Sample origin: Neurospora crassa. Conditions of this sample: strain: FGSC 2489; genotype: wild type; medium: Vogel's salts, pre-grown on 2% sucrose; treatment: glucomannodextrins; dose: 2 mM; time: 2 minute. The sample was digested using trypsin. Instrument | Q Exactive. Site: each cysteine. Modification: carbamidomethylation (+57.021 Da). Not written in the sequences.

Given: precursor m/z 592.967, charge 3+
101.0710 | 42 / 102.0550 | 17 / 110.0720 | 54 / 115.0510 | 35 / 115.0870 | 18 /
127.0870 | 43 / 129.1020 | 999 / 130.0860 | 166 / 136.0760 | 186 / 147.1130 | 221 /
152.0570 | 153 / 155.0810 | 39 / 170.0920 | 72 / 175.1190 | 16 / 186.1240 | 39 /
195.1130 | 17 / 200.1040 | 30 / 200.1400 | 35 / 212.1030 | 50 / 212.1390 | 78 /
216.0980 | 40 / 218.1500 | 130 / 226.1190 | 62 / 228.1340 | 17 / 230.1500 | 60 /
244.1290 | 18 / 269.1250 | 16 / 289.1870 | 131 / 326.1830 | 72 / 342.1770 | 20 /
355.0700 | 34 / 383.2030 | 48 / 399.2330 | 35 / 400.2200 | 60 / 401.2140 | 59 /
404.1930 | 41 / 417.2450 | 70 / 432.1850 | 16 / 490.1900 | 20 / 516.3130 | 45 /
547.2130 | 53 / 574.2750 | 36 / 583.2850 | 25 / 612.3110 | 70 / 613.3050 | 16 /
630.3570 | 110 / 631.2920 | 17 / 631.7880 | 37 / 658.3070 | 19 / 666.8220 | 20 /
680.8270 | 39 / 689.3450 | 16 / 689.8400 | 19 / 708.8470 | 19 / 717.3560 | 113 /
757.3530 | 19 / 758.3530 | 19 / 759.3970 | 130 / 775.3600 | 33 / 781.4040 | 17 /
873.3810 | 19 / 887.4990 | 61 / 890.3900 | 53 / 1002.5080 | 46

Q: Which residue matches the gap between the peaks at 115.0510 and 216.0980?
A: A residue mass of 101.0477, that of threonine (T), matches the observed gap of 101.0470.

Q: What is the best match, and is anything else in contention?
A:
1) GGTKGPNYDKENVQAAK (confidence 0.99)

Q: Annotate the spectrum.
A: 101.0710 = Imm-Q, 102.0550 = Imm-E, 115.0510 = b2, 127.0870 = internal-GP-CO, 129.1020 = y1-H2O, 130.0860 = y1-NH3, 136.0760 = Imm-Y, 147.1130 = y1, 155.0810 = internal-GP, 186.1240 = internal-KG, 200.1040 = internal-QA, 200.1400 = y2-H2O, 212.1030 = internal-PN, 212.1390 = internal-TK-H2O, 216.0980 = b3, 218.1500 = y2, 228.1340 = internal-VQ, 230.1500 = internal-TK, 244.1290 = internal-DK, 269.1250 = internal-GPN, 289.1870 = y3, 326.1830 = b4-H2O, 342.1770 = internal-NVQ, 383.2030 = b5-H2O, 399.2330 = y4-H2O, 400.2200 = y4-NH3, 401.2140 = b5, 417.2450 = y4, 432.1850 = internal-GPNY, 490.1900 = internal-PNYD, 516.3130 = y5, 574.2750 = b11^2+, 612.3110 = b7, 630.3570 = y6, 631.2920 = b12^2+, 680.8270 = b13^2+, 708.8470 = y13-NH3^2+, 717.3560 = y13^2+, 757.3530 = b8-H2O, 758.3530 = b8-NH3, 759.3970 = y7, 781.4040 = y14^2+, 873.3810 = b9-NH3, 887.4990 = y8, 890.3900 = b9, 1002.5080 = y9